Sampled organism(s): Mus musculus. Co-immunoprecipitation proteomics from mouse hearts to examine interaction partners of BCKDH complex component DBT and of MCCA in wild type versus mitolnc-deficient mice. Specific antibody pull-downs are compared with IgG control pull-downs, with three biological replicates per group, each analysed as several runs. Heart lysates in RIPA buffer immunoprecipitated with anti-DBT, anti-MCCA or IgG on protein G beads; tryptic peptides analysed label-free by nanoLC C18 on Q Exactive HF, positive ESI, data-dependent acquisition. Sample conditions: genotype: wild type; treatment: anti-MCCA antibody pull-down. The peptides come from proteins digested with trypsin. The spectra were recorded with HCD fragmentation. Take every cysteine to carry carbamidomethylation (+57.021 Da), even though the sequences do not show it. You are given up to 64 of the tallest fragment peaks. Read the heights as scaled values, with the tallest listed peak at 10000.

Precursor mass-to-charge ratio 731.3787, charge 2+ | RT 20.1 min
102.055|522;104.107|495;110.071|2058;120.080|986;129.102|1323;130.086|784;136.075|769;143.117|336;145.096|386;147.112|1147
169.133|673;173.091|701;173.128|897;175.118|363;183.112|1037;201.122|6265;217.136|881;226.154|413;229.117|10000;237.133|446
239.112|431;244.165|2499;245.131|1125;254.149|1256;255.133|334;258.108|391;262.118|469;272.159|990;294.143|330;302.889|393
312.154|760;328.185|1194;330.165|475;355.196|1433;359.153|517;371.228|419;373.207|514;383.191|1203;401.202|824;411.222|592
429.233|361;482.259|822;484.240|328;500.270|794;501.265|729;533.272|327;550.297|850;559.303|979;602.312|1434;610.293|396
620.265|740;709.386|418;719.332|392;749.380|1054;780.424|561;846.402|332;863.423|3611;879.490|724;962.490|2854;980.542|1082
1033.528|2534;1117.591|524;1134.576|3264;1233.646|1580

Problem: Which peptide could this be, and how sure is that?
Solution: VEVTAVNFTQEPK
Reliability: confident, 99%
Other contenders: n/a

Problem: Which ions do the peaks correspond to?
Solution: imm. E 102.06, imm. F 120.08, y1-H2O 129.10, y1-NH3 130.09, TA-CO internal 145.10, y1 147.11, TA internal 173.09, a2 201.12, y2-H2O 226.15, b2 229.12, y2 244.17, VTA-H2O internal 254.15, QE internal 258.11, NF internal 262.12, VTA internal 272.16, EVT-H2O internal 312.15, b3 328.19, EVT internal 330.17, y3-H2O 355.20, TQE internal 359.15, VTAV internal 371.23, y3 373.21, EVTA internal 401.20, b4-H2O 411.22, b4 429.23, b5-H2O 482.26, y4-NH3 484.24, b5 500.27, y4 501.27, y5 602.31, y6 749.38, y7-NH3 846.40, y7 863.42, y8 962.49, y9 1033.53, y10 1134.58, y11 1233.65

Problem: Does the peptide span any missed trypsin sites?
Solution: None were missed.

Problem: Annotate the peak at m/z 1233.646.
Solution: Assignment for m/z 1233.646: y11, i.e. the last 11 residues (VTAVNFTQEPK), charge 1+.

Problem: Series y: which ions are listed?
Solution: y1, y2, y3, y4, y5, y6, y7, y8, y9, y10 and y11.

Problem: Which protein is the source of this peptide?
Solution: Titin (Ttn, A2ASS6), residues 4089 to 4101.